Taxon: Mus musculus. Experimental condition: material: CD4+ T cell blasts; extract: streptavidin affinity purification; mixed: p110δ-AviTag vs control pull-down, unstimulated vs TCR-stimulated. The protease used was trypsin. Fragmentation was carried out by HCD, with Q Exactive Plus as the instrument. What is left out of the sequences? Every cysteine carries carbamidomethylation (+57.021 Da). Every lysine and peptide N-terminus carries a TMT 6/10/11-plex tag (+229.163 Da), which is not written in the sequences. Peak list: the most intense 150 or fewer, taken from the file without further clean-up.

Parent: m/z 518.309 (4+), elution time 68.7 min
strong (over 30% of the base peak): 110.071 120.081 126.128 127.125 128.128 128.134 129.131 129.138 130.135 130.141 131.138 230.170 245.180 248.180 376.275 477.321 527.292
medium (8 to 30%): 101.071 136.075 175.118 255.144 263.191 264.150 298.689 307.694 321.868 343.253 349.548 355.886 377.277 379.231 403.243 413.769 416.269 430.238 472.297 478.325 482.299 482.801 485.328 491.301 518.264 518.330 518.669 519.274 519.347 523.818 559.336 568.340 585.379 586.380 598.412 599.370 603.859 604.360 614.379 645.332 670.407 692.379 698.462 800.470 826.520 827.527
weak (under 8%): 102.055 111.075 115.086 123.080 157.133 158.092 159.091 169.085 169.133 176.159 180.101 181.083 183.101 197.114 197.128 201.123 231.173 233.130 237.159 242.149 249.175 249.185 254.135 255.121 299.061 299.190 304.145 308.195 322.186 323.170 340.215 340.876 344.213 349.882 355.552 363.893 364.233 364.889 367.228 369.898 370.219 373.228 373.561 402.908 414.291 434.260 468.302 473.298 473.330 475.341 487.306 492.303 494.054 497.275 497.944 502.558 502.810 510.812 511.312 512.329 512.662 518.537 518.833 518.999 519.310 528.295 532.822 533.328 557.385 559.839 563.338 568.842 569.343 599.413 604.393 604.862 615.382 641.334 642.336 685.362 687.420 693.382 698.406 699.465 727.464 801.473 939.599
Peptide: RLDLVHTAALM(+15.99)LDK
P(correct): 0.99
Modified residues: oxidation on M11; Chemical formula: C86[13C]8H162N22[15N]2O25S; Calculated mass: 2069.2073 Da; Backbone bonds with an ion: 9 of 13; Species: Mus musculus; Measured neutral mass: 2069.207 Da
Annotation: [(110.07, "immonium H"), (111.08, "immonium H 13C"), (126.13, "reporter ion"), (127.13, "reporter ion"), (128.13, "reporter ion"), (128.13, "reporter ion"), (129.13, "reporter ion"), (129.14, "reporter ion"), (130.14, "reporter ion"), (130.14, "reporter ion"), (131.14, "reporter ion"), (230.17, "whole tag"), (231.17, "whole tag 13C"), (298.69, "b3-18^2"), (299.19, "b3-18^2 13C"), (307.69, "b3^2"), (308.20, "b3^2 13C"), (321.87, "b6^3"), (355.55, "b7^3"), (364.23, "b4^2"), (376.28, "y1"), (377.28, "y1 13C"), (379.23, "b8^3"), (402.91, "b9^3"), (413.77, "b5^2"), (482.30, "b6^2"), (482.80, "b6^2 13C"), (491.30, "y2"), (492.30, "y2 13C"), (523.82, "b7-18^2"), (532.82, "b7^2"), (533.33, "b7^2 13C"), (559.34, "b8-18^2"), (559.84, "b8-18^2 13C"), (568.34, "b8^2"), (568.84, "b8^2 13C"), (569.34, "b8^2 13C2"), (603.86, "b9^2"), (604.36, "b9^2 13C"), (604.86, "b9^2 13C2"), (614.38, "b3"), (615.38, "b3 13C"), (687.42, "y4-64"), (699.47, "a4"), (727.46, "b4")]